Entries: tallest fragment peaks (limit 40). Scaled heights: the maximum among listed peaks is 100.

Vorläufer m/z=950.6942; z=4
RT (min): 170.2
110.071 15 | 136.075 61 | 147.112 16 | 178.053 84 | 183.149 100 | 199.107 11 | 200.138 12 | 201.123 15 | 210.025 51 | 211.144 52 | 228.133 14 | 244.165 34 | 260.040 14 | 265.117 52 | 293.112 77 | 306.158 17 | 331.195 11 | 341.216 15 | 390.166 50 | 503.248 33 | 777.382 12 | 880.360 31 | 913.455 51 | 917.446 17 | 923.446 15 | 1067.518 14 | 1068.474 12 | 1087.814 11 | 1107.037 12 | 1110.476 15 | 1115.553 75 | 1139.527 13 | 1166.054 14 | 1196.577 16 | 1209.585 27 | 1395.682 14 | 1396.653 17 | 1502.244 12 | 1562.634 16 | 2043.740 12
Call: YEPIPFSASM(+15.99)NESTPTGITDHIAQGPEPNLEESPK
How sure: 90%
PTMs: oxidation on M10 | Chemical formula: C165H251N41O60S | Precursor error: -2.5 ppm | Share of listed intensity explained: 67% | Bond coverage: 13 of 34 | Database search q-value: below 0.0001 | Protein's organism: Mus musculus | Measured neutral mass: 3798.748 Da | Order not fixed by the main ion series: Y1-E2, P5-M10, N11-E12, P15-I22, A23-Q24, G25-E27, P28-E32
Matched peaks: 183.149 [int(PI-CO)]; 293.112 [b2]; 1115.553 [y21^2+]; 136.075 [Y immonium]; 211.144 [int(PI)]; 265.117 [a2]; 913.455 [y8]; 390.166 [b3]; 244.165 [y2]; 503.248 [b4]; 1209.585 [y23^2+]; 1196.577 [y11]; 147.112 [y1]; 110.071 [H immonium]; 228.133 [int(NL)]; 1395.682 [y13]; 1166.054 [y22^2+]; 1139.527 [b10]; 200.138 [int(NL-CO)]; 1107.037 [y21-NH3^2+]; 331.195 [y3]; 199.107 [int(TP)]

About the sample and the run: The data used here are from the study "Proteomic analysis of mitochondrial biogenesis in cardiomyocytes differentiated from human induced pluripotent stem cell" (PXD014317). Species listed for the study: Homo sapiens and Mus musculus. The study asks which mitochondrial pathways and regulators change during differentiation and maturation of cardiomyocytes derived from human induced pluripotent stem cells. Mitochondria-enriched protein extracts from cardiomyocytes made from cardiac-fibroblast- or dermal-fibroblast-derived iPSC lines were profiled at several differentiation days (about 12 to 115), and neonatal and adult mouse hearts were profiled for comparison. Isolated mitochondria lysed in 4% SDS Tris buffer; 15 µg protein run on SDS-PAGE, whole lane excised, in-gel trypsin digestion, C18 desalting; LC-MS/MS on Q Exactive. Sample details: material: heart; time: adult (90 days); extract: mitochondria-enriched protein extract. Proteins were subjected to digestion with trypsin. Acquisition instrument: Q Exactive.